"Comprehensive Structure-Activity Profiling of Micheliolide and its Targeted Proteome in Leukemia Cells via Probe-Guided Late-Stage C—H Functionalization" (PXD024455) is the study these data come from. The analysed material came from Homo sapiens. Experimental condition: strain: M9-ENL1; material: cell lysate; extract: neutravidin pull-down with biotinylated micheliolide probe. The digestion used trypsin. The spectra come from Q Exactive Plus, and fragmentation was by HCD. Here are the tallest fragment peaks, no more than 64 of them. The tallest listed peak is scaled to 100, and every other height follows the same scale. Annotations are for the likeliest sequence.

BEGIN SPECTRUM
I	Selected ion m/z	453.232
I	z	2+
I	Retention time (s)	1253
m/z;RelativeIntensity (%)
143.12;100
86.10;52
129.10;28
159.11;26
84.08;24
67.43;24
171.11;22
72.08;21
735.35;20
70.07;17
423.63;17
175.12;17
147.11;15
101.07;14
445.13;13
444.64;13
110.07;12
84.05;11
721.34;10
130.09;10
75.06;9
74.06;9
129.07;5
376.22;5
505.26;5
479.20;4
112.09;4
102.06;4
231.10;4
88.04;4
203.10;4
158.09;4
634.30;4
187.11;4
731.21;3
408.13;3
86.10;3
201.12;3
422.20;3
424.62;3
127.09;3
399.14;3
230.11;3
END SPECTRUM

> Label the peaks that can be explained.
143.12 = a2; 86.10 = immonium L/I; 129.10 = y1-H2O; 84.08 = immonium K-NH3; 171.11 = b2; 735.35 = y6; 147.11 = y1; 101.07 = immonium Q; 84.05 = immonium E-H2O; 130.09 = y1-NH3; 74.06 = immonium T; 376.22 = y3; 505.26 = y4; 102.06 = immonium E; 231.10 = TE internal; 203.10 = TE-CO internal; 230.11 = TQ internal

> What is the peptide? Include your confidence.
* GITEETQK | 99%

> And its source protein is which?
Mediator of RNA polymerase II transcription subunit 14 (MED14, O60244), residues 692 to 699.

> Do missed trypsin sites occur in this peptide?
No, none.